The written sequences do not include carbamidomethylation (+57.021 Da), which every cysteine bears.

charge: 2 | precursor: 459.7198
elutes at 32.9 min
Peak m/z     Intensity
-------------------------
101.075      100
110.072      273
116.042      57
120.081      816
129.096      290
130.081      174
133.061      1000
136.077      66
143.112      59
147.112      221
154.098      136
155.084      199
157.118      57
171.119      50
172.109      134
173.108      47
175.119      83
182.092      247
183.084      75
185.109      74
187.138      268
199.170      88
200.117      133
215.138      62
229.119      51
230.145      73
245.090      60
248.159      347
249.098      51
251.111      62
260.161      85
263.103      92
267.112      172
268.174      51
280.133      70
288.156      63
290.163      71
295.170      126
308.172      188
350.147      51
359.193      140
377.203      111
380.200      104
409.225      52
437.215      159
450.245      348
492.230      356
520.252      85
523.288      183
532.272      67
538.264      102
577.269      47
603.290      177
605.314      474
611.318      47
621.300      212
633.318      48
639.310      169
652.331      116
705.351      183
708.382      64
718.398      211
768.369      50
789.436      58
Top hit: HEFQETK (prob. 0.90)
Modified residues: none
Formula: C40H59N11O14
Intensity explained: 23%
Bond coverage: 4 of 6
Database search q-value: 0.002
Species: Homo sapiens
Precursor neutral mass: 917.425 Da
Order not shown by the fragments: H1-E2, F3-Q4
Peak assignments:
147.112	y1
248.159	y2
377.203	y3
652.331	y5
267.112	b2
359.193	y3-H2O
249.098	b2-H2O
110.072	H immonium
120.081	F immonium

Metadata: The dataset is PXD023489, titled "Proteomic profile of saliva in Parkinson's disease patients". Organism of origin: Homo sapiens. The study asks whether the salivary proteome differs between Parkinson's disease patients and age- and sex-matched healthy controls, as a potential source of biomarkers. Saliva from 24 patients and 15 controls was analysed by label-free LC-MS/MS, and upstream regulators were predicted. The sample: material: saliva. Peptides were generated by digestion with trypsin. Instrument for these spectra: Q Exactive.